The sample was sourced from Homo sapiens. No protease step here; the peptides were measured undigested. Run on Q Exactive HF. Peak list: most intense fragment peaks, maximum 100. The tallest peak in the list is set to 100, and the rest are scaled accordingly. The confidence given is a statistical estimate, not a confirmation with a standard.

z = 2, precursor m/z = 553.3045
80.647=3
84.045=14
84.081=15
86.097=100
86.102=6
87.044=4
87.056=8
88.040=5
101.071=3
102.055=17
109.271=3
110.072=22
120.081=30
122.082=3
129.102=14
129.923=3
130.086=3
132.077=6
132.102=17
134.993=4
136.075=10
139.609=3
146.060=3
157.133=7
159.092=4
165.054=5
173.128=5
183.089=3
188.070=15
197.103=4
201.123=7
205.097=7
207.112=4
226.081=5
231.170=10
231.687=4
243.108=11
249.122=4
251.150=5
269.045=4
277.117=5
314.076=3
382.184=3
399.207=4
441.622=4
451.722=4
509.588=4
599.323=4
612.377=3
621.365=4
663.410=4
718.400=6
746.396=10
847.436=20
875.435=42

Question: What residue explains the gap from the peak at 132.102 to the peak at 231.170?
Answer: It works out to 99.068, which fits valine (V) (residue mass 99.068).

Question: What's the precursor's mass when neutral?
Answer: With 1.00728 as the proton mass, (m/z − 1.00728) × 2 = 1104.594 Da.

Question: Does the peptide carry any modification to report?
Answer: Negative.

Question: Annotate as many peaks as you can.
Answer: 132.102: y1, 231.170: y2, 243.108: b2, 399.207: b3, 599.323: b5, 746.396: b6, 875.435: b7, 226.081: b2-NH3, 382.184: b3-NH3, 87.056: a1, 718.400: a6, 847.436: a7, 173.128: internal IS-CO, 201.123: internal IS, 249.122: internal FE-CO, 277.117: internal FE, 84.045: Imm-E-H2O, 86.097: Imm-L/I, 101.071: Imm-Q, 102.055: Imm-E, 120.081: Imm-F

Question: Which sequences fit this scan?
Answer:
1. NQRISFEVL: 0.99

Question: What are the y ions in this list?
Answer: y1 and y2.

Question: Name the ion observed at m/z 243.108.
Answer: The annotation at m/z 243.108 is b2, which stands for the first 2 residues (NQ), charge 1+.

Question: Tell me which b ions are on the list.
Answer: b2, b3, b5, b6 and b7.

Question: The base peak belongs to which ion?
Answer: At m/z 86.097 the ion is Imm-L/I, which denotes the immonium ion of leucine or isoleucine.